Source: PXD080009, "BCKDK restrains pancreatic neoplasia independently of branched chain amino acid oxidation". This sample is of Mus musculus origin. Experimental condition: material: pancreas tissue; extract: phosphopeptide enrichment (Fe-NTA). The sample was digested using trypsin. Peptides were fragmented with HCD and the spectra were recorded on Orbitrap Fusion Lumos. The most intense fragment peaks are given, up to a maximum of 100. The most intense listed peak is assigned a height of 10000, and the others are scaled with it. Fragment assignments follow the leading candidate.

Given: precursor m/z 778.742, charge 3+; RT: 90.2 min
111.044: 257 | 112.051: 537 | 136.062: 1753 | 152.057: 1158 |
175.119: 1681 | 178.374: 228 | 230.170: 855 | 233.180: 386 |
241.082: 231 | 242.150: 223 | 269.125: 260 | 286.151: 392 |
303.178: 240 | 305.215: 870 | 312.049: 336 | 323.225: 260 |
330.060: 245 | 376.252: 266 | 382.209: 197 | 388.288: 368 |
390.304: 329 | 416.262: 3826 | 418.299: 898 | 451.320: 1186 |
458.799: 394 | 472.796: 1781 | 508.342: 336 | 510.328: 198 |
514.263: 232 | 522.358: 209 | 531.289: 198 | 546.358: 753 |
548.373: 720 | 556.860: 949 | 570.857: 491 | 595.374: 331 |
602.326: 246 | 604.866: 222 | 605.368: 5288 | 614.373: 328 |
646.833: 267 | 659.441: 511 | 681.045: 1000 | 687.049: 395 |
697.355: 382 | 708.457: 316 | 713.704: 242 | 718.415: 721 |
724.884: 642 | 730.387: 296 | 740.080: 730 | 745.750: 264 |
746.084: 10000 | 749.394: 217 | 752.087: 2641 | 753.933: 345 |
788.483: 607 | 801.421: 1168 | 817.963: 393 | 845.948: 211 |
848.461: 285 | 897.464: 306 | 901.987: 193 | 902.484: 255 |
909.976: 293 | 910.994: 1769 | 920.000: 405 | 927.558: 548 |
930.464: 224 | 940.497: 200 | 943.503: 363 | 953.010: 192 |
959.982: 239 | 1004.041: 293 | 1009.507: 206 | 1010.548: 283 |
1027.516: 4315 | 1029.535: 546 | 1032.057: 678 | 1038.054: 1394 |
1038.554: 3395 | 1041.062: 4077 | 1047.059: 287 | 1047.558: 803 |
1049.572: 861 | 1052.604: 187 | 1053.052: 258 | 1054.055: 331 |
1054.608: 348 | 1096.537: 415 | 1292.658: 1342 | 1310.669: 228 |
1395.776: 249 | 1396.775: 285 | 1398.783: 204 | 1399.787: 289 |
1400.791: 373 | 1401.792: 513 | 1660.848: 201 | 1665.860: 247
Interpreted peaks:
175.119,y1
303.178,y2
416.262,y3
531.289,y4
602.326,y5
730.387,y6
801.421,y7
930.464,y8
1027.516,y9
514.263,y9^2
418.299,b1
546.358,b2
659.441,b3
788.483,b4
472.796,b5^2
570.857,b7^2
959.982,b14^2
286.151,y2-NH3
1009.507,y9-H2O
1096.537,y10-H3PO4
1292.658,y12-H3PO4
646.833,y12-H3PO4^2
724.884,y13-H3PO4^2
845.948,y15-H3PO4^2
909.976,y16-H3PO4^2
927.558,b5-NH3
605.368,b8-H3PO4^2
718.415,b10-H3PO4^2
753.933,b11-H3PO4^2
817.963,b12-H3PO4^2
910.994,b14-H3PO4^2
390.304,a1
746.084,prec-H3PO4^3
242.150,QL internal
305.215,whole tag
Sequence: (+304.21)-LQLERPVS(+79.97)PEAQADLQR, 99%
PTMs: a TMTpro tag on the N-terminus and phosphorylation on S8
Chemical formula: C91[13C]7H166N27[15N]2O34P
Explained intensity: 53%
Backbone bonds with an ion: 15 of 16
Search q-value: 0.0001
Order taken from the database: P6-V7